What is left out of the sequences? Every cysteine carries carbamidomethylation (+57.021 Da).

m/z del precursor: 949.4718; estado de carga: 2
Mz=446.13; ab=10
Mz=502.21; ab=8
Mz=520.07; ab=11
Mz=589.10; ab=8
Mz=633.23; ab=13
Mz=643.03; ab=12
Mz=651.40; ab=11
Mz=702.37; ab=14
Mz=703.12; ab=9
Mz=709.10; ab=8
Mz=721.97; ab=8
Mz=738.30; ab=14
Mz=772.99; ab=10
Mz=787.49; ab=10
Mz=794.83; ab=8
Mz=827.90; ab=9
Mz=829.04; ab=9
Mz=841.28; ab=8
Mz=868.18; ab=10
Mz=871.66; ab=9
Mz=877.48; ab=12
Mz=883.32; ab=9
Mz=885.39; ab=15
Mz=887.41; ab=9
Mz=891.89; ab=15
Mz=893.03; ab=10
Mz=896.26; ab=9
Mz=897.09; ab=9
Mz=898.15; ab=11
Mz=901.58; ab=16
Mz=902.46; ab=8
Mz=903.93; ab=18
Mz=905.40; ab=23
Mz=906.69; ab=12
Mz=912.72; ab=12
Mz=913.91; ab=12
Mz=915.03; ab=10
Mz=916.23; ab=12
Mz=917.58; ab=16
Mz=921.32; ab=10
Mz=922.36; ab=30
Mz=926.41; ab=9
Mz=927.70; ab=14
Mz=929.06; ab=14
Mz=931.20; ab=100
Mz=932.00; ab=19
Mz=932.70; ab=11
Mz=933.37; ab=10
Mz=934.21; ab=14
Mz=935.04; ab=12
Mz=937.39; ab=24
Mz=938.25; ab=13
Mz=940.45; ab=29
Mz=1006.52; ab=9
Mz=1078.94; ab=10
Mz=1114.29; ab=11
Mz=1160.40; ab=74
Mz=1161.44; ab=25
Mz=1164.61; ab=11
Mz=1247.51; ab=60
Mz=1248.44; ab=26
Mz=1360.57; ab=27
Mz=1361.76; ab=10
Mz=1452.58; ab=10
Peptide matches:
1. STYSVISPEGCASILWK - 0.90
Calculated monoisotopic mass: 1896.9292 Da
Explained intensity: 31%
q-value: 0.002
Species: Escherichia coli
Termini: one end was not made by the enzyme
Order taken from the database: S1-V5, P8-G10, C11-I14, L15-K17
Peak annotations: y10+ 1160.40, y11+ 1247.51, prec-H2O++ 940.45, y12+ 1360.57, y11+ isotope 1248.44, y10+ isotope 1161.44, b7+ 738.30, b6-H2O+ 633.23, y7+ 877.48, b5-H2O+ 520.07, y12+ isotope 1361.76, b14+ 1452.58, y3+ 446.13

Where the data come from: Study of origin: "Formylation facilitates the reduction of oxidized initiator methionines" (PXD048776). organism=Escherichia coli. Conditions of this sample: method: C18 nanoLC, Orbitrap Fusion Lumos, positive mode, DDA CID. Proteolytic enzyme: trypsin. The fragmentation method was CID. Fragments were measured at unit resolution, so match them within 0.5 m/z.